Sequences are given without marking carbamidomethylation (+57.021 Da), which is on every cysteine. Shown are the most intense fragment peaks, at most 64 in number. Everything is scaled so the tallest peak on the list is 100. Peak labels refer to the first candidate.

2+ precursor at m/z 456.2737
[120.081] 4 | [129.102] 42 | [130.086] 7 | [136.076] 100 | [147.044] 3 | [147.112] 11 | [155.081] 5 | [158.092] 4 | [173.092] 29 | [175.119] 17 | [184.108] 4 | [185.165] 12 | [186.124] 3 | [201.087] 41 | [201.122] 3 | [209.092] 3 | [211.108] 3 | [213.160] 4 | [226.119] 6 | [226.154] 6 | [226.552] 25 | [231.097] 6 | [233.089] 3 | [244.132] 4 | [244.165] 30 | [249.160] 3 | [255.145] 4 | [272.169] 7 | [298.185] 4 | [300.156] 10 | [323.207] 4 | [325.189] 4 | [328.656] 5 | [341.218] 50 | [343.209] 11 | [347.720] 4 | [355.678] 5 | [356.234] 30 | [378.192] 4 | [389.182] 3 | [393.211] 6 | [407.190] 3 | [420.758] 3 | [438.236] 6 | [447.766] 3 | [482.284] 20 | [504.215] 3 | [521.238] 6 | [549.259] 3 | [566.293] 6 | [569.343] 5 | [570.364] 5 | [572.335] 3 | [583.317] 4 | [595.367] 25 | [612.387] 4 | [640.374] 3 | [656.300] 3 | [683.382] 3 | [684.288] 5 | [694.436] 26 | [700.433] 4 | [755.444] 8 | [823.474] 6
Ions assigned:
- 175.119: y(1) +R
- 272.169: y(2) +P
- 343.209: y(3) +A
- 612.387: y(5) +IR
- 356.234: y(6)^2+ +V
- 420.758: y(7)^2+ +E
- 201.087: b(2) +AE
- 300.156: b(3) +V
- 569.343: b(5) +IR
- 640.374: b(6) +A
- 158.092: y(1)-17
- 255.145: y(2)-17
- 482.284: y(4)-17
- 595.367: y(5)-17
- 298.185: y(5)-17^2+
- 694.436: y(6)-17
- 347.720: y(6)-17^2+
- 823.474: y(7)-17
- 173.092: a(2)
- 447.766: precursor-17^2+
Rank 1: AEVIRAPR (confidence 99%)
Calculated monoisotopic mass: 910.5348 Da
Cleavages seen: 6 of 7
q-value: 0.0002
Source protein: Urocanate hydratase (hutU, H9UEG2)
Organism: Fervidobacterium pennivorans
Residues whose order the peaks leave open: I4-R5

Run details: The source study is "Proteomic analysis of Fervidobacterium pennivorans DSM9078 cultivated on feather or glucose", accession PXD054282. In terms of species, the sample is from Fervidobacterium pennivorans DSM 9078. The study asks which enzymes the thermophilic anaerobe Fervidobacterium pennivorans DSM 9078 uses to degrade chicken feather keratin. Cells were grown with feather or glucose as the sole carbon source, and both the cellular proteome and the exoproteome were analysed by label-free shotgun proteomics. The sample: strain: DSM 9078; genome: CP003260. Digestion of the proteins employed trypsin. The spectra were recorded on Orbitrap Exploris 480.